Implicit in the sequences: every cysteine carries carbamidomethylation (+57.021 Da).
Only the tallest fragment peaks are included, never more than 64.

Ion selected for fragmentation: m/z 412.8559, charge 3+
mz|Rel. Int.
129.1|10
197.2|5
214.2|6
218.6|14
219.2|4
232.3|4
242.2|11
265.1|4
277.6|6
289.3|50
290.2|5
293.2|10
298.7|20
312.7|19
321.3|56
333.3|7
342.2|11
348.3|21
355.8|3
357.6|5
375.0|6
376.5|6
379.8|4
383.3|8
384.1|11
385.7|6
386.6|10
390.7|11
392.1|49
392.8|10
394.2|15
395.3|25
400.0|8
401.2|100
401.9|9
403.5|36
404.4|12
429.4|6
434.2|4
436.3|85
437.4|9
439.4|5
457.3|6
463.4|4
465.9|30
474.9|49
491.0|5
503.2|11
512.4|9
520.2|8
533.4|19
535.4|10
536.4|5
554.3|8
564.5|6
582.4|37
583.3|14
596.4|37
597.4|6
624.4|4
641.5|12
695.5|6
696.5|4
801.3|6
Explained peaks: 197.2 = b2-NH3 | 232.3 = y2 | 289.3 = y3 | 293.2 = b3-H2O | 298.7 = y5++ | 321.3 = b6++ | 342.2 = y6++ | 394.2 = y10+++ | 400.0 = y7++ | 401.2 = b7++ | 436.3 = y4 | 437.4 = y4 isotope | 439.4 = b4 | 465.9 = b8-H2O++ | 474.9 = b8++ | 503.2 = b9++ or y9-H2O++ | 512.4 = y9++ | 554.3 = b5 | 596.4 = y5 | 597.4 = y5 isotope | 641.5 = b6 | 801.3 = b7
Top hit: GRPQDSCFGGR (high, 99%)
Molecular formula: C49H77N19O17S; Cleavages seen: 8 of 10; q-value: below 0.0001; Residues the ladder does not order: P3-Q4, G10-R11

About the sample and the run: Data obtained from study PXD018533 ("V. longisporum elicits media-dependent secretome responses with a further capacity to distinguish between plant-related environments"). Derived from Verticillium longisporum. Sample conditions: strain: Vl43; material: culture supernatant (exoproteome); medium: simulated xylem medium; time: 4 days in test medium after 4 days pre-culture. Protein cleavage by trypsin. Instrument: LTQ Orbitrap Velos; fragmentation: CID. Fragment masses are of low resolution, good to about 0.5 m/z.